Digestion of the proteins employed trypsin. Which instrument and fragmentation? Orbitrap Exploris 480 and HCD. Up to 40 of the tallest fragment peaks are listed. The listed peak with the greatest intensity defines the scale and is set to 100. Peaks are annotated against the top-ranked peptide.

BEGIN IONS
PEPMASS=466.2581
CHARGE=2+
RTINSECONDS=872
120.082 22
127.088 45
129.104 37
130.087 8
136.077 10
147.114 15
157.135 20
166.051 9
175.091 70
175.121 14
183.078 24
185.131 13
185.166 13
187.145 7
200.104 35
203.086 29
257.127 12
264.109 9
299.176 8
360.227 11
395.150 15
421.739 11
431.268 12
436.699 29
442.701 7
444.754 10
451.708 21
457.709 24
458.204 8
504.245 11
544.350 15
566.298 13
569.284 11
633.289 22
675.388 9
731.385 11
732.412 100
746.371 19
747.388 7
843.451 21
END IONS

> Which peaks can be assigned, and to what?
y1 147.114, y3 360.227, y4 431.268, y5 544.350, y6 675.388, y7 732.412, b2 200.104, b3 257.127, y1-18 129.104, y1-17 130.087, y8-17 843.451, b2-17 183.078, int LAN 299.176

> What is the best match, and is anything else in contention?
AQGMLANVK
Match probability: 0.99

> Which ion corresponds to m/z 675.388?
m/z 675.388 is y6: the last 6 residues (MLANVK), charge 1+.

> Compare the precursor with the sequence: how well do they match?
Since the calculated m/z is 466.2551, the error works out to +6.4 ppm.

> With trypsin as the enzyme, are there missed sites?
Zero.

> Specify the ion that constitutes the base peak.
The ion observed at m/z 732.412 is y7. It represents the last 7 residues (GMLANVK), charge 1+.